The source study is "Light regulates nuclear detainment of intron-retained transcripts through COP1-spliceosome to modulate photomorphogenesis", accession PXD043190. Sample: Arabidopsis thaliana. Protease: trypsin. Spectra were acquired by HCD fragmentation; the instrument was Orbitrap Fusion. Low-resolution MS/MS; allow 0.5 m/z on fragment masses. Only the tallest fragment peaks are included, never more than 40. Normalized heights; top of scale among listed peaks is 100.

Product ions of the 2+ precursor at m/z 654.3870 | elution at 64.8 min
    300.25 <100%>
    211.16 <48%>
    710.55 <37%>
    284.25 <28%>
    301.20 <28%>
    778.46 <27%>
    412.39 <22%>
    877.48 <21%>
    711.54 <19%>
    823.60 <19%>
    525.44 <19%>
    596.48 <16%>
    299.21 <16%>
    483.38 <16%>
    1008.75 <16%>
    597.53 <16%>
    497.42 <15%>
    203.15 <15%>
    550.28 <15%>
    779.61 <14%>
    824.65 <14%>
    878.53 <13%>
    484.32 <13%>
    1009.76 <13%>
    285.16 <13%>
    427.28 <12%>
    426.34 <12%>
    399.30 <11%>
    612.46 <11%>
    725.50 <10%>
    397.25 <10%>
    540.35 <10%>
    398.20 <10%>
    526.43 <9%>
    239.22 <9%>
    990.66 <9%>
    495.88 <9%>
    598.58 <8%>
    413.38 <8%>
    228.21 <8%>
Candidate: VAILGAAGGIGQPLA
Certainty: 99%
Precursor error: -1.1 ppm | Explained intensity: 46% | Cleavages seen: 8 of 14 | Cleavage: one end was not made by the enzyme
Peak annotations: y3 300.25, b9 710.55, b3 284.25, b9 iso1 711.54, b10 823.60, b6 525.44, b7 596.48, b12 1008.75, a6 497.42, y2 203.15, b12 iso1 1009.76, a5 426.34, b4 397.25, b12-H2O 990.66